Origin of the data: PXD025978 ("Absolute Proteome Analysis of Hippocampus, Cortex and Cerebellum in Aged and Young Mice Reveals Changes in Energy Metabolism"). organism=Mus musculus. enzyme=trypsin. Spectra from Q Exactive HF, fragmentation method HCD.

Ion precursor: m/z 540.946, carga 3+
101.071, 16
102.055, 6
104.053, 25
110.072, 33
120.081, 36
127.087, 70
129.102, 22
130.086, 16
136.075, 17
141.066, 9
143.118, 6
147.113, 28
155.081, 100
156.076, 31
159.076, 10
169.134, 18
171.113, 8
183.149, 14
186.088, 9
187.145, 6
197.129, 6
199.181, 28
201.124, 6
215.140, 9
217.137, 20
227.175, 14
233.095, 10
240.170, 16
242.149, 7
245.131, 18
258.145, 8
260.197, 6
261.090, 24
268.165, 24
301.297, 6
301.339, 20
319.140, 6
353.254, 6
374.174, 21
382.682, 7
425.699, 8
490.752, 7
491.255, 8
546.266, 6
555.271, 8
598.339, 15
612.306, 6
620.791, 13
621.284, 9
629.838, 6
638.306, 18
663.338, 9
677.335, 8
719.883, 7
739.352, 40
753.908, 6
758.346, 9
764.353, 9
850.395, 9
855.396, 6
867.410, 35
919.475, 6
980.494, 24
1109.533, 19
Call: GPILMELQTYRYH 99%
Modifications: none | Matched intensity: 66% | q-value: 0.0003 | Protein match: Pyruvate dehydrogenase E1 component subunit alpha, somatic form, mitochondrial (Pdha1, P35486) | Taxon: Mus musculus | Observed mass: 1619.816 Da | Cleavage: one end was not made by the enzyme
Explained peaks: y1+ = 156.076; y2+ = 319.140; y4+ = 638.306; y5+ = 739.352; y6+ = 867.410; y7+ = 980.494; y7++ = 490.752; y8+ = 1109.533; y8++ = 555.271; y9++ = 620.791; y10++ = 677.335; b2+ = 155.081; b3+ = 268.165; y6-NH3++ = 425.699; y8-H2O++ = 546.266; a2+ = 127.087; a3+ = 240.170; IL-CO internal = 199.181; LM-CO internal = 217.137; IL internal = 227.175; ME-CO internal = 233.095; LQ internal = 242.149; LM internal = 245.131; ME internal = 261.090; LME internal = 374.174; imm Q = 101.071; imm E = 102.055; imm M = 104.053; imm H = 110.072; imm Y = 136.075; y7++ isotope = 491.255